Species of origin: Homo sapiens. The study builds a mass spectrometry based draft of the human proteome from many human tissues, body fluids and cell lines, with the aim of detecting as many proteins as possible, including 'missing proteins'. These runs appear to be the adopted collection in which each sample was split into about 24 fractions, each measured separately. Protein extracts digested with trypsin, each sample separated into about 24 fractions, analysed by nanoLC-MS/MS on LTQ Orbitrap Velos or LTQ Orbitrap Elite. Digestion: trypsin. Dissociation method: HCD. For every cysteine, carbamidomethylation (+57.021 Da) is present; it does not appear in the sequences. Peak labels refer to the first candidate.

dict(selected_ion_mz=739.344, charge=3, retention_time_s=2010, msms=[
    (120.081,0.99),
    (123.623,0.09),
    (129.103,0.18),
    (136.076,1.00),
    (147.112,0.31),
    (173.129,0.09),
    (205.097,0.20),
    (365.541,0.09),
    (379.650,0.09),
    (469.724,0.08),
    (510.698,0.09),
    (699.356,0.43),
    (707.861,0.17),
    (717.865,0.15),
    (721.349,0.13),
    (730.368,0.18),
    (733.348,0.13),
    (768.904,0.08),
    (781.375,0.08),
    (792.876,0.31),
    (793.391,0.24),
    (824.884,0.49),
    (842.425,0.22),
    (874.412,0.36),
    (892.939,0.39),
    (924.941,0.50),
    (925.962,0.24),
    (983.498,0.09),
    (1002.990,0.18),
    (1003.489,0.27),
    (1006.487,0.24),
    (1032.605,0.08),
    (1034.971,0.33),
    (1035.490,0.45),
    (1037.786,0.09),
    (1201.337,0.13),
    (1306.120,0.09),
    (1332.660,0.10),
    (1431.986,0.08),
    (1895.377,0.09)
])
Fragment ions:
y1 +K: 147.112
y11²⁺: 781.375
y12²⁺ +S: 824.884
y13²⁺ +V: 874.412
y14²⁺ +T: 924.941
y15²⁺ +Y: 1006.487
y16²⁺ +G: 1034.971
b2 +FG: 205.097
y1-H2O: 129.103
y14-CH4SO²⁺: 892.939
y16-CH4SO²⁺: 1002.990
prec-H2O³⁺: 733.348
F immonium: 120.081
Y immonium: 136.076
y16-CH4SO²⁺+i: 1003.489
Sequences that fit:
  FGYTVSEENYM(+15.99)CRRFLK (90%)
Mods: oxidation on M11
Monoisotopic mass: 2215.0190 Da
Protein match: Glucosamine 6-phosphate N-acetyltransferase (GNPNAT1, Q96EK6)
Observed mass: 2215.010 Da
Stretches of unproven order: E7-L16